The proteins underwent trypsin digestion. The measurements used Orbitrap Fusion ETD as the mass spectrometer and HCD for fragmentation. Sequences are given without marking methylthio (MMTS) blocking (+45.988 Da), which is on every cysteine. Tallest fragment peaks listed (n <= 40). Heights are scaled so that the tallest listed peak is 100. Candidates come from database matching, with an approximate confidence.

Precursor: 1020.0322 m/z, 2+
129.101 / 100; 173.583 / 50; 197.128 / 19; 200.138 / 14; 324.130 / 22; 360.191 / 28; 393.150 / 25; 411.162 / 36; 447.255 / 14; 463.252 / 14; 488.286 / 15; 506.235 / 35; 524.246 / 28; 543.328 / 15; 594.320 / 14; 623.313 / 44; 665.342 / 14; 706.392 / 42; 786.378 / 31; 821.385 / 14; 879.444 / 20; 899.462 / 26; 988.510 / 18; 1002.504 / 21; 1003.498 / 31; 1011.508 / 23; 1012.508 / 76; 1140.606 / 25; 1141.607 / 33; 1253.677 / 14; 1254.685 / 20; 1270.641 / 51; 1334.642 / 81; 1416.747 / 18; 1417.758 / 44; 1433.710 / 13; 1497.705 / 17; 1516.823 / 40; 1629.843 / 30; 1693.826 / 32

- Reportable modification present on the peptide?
  No, there is none to report.

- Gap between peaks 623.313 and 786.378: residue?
  They sit 163.065 apart, and that matches tyrosine (Y) (residue mass 163.063).

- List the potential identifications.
  GEHSIVYLKPSYAFGSVGK (0.99)

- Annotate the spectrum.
  * 447.255 = y5
* 594.320 = y6
* 1012.508 = y10
* 1140.606 = y11
* 1253.677 = y12
* 1416.747 = y13
* 324.130 = b3
* 411.162 = b4
* 524.246 = b5
* 623.313 = b6
* 786.378 = b7
* 899.462 = b8
* 129.101 = y1-H2O
* 393.150 = b4-H2O
* 506.235 = b5-H2O
* 463.252 = internal SIVY
* 1141.607 = y11 13C
* 1254.685 = y12 13C